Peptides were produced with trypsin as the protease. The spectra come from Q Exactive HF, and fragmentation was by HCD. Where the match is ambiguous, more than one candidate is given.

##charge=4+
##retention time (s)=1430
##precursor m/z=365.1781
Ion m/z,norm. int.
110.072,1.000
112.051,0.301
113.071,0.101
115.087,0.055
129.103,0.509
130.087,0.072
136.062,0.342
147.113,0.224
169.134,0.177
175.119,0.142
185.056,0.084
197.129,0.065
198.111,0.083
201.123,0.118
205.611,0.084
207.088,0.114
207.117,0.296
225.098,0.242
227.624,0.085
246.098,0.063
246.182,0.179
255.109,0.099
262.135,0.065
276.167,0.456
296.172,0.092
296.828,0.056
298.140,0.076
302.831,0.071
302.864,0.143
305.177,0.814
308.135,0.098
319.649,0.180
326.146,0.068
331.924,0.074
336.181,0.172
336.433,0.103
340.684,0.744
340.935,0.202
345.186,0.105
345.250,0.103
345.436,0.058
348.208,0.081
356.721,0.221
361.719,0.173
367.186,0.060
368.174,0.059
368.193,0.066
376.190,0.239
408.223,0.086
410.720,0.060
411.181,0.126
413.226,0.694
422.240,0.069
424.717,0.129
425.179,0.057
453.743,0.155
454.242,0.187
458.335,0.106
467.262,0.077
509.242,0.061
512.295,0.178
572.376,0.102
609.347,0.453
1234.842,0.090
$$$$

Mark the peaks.
110.072 is imm H; 305.177 is y5 2+; 340.684 is p-H3PO4 4+; 413.226 is y3; 276.167 is y2; 609.347 is y5; 207.117 is y3 2+; 225.098 is b2; 376.190 is b7-H3PO4 2+; 340.935 is p-H3PO4 4+ isotope; 454.242 is b4; 319.649 is b6-H3PO4 2+; 512.295 is y4; 169.134 is internal-PV-CO; 361.719 is y6 2+; 453.743 is y8-H3PO4 2+; 175.119 is y1; 424.717 is b8-H3PO4 2+; 207.088 is b2-H2O; 308.135 is b3-H2O; 296.172 is y5-H2O 2+; 227.624 is b4 2+; 198.111 is y3-H2O 2+; 326.146 is b3; 262.135 is b5-H3PO4 2+; 197.129 is internal-PV; 410.720 is y7-NH3 2+; 425.179 is b7 2+

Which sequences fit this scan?
HSTKS[Phospho]DLPVHTR (prob. 99%)